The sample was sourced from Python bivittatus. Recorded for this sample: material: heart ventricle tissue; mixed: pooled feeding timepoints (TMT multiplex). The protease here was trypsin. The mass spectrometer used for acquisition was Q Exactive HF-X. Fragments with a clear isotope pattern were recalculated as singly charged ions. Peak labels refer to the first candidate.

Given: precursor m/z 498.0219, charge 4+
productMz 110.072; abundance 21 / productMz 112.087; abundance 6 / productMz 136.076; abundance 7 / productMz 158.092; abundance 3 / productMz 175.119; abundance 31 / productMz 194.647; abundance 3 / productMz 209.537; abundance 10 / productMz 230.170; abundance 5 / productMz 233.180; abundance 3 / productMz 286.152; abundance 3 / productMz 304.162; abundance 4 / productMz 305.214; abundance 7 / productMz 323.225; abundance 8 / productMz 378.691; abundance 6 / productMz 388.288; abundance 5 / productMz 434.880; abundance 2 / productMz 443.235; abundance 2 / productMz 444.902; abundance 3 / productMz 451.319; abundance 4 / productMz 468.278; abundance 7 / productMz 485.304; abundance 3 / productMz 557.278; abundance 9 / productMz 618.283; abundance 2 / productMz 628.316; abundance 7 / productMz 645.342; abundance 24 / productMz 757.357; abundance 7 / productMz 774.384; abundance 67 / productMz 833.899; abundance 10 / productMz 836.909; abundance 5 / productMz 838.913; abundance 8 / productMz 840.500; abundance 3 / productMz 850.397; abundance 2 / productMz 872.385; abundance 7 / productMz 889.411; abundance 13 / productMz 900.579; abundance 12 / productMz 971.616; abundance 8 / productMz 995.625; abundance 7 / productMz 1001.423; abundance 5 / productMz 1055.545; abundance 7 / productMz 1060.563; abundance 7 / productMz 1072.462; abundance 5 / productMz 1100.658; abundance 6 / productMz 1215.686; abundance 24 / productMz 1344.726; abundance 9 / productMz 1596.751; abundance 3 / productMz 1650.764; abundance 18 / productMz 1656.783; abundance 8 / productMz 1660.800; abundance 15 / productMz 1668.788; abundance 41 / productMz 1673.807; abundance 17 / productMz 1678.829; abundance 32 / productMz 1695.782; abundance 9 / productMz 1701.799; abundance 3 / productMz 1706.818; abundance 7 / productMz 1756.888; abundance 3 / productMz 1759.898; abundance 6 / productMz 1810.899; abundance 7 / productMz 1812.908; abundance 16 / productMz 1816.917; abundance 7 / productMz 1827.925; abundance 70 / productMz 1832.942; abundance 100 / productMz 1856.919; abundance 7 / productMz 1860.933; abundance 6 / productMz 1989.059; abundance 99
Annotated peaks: y1 +R 175.119; y2 +E 304.162; y5 +ANR 645.342; y6 +E 774.384; y7 +D 889.411; b1 +[TMTpro]-Y 468.278; b2 +K[TMTpro] 900.579; b3 +A 971.616; b4 +E 1100.658; b5 +D 1215.686; b6 +E 1344.726; y1-NH3 158.092; y2-H2O 286.152; y3-NH3 443.235; y4-NH3 557.278; y5-NH3 628.316; y6-NH3 757.357; y6-H2O++ 378.691; y7-NH3 872.385; y8-NH3 1001.423; y9-NH3 1072.462; parent 1989.059; R-NH3 immonium 112.087; Y immonium 136.076; intact tag 305.214
Candidates, best first:
#1 [TMTpro]-YK[TMTpro]AEDEANRER: 99%
Formula: C72[13C]14H139N21[15N]4O28 | Theoretical neutral mass: 1988.0572 Da | Bonds covered: 8 of 10 | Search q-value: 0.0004 | From protein: Heat shock-related 70 kDa protein 2 (HSPA2, A0A9F2WGJ4) | Neutral mass: 1988.058 Da | Order not fixed by the main ion series: A7-R9